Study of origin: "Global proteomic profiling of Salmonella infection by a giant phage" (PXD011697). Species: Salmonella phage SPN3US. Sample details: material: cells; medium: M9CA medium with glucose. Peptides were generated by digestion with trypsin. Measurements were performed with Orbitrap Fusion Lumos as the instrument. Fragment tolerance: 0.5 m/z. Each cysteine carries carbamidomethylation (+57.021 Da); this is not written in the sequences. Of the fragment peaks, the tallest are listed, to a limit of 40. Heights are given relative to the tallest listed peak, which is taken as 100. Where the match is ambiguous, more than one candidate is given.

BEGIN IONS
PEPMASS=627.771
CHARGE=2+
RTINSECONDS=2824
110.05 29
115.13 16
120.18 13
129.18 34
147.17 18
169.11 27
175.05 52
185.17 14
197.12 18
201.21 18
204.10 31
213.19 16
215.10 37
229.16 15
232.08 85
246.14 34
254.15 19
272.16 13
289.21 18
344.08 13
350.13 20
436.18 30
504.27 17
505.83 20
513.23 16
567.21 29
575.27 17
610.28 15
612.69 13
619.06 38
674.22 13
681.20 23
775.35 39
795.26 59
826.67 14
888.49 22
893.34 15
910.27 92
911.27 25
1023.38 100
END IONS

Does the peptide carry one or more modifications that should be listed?
None.

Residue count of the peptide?
10 residues.

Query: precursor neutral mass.
By the relation M = (m/z − 1.00728) × 2, M is 1253.527 Da.

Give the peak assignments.
175.05 -> y1, 289.21 -> y2, 436.18 -> y3, 567.21 -> y4, 681.20 -> y5, 795.26 -> y6, 910.27 -> y7, 1023.38 -> y8, 232.08 -> b2, 272.16 -> y2-NH3, 893.34 -> y7-NH3, 204.10 -> a2, 619.06 -> prec-H2O++, 911.27 -> y7 iso1

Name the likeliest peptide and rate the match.
ACLDNNMFNR
Assignment confidence: 99%

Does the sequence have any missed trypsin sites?
No, none.

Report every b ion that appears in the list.
b2.

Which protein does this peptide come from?
Uncharacterized protein (SPN3US_0257, G5DF00), residues 255 to 264.